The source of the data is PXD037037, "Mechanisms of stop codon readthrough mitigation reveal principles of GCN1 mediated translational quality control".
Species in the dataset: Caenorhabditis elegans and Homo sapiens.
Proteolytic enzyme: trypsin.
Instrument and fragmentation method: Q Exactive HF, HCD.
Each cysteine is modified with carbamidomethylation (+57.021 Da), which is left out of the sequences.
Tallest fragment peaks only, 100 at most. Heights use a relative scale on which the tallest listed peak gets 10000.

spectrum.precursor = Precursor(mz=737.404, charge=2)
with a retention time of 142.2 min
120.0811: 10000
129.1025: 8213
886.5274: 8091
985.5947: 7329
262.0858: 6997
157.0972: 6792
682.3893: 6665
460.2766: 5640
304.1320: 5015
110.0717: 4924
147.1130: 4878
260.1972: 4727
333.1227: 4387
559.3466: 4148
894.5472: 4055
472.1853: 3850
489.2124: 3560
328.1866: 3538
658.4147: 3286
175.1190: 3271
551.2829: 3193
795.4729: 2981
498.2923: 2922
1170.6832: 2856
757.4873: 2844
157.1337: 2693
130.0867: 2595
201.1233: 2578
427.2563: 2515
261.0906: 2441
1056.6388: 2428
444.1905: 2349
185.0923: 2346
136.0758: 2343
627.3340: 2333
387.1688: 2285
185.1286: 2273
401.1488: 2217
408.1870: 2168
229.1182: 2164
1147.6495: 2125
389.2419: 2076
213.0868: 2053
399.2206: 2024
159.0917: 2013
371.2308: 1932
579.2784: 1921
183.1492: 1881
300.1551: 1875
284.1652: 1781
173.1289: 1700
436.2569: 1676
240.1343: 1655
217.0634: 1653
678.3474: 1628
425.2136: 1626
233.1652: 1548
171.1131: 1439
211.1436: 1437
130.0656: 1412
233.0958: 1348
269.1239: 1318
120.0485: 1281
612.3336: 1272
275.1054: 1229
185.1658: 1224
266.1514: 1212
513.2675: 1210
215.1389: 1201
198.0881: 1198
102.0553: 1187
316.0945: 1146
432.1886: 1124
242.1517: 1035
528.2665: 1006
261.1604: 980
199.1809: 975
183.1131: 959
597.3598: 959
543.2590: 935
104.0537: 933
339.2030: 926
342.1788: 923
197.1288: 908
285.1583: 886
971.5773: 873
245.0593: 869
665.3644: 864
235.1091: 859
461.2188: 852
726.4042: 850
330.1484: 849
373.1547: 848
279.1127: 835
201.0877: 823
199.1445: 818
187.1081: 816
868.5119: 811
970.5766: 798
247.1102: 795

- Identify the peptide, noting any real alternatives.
  GVM[+15.9949]NAVEVVVAELK
Confidence: 99%

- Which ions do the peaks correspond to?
  m/z 102.06: imm(E)
m/z 104.05: imm(M)
m/z 129.10: a2
m/z 130.09: y1-NH3
m/z 147.11: y1
m/z 157.10: b2
m/z 240.13: b3-CH4SO
m/z 260.20: y2
m/z 285.16: int NAV
m/z 300.16: int AVE
m/z 304.13: b3
m/z 328.19: int VEV
m/z 333.12: int M[+15.9949]NA
m/z 371.23: y3-H2O
m/z 389.24: y3
m/z 401.15: b4-NH3
m/z 425.21: b5-CH4SO
m/z 427.26: int VEVV
m/z 432.19: int VM[+15.9949]NA
m/z 460.28: y4
m/z 461.22: a5
m/z 472.19: b5-NH3
m/z 489.21: b5
m/z 559.35: y5
m/z 658.41: y6
m/z 757.49: y7
m/z 868.51: y8-H2O
m/z 886.53: y8
m/z 985.59: y9
m/z 1056.64: y10
m/z 1170.68: y11

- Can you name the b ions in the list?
  b2, b3 and b5.

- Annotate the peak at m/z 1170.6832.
  The annotation at m/z 1170.6832 is y11, which stands for the last 11 residues (NAVEVVVAELK), charge 1+.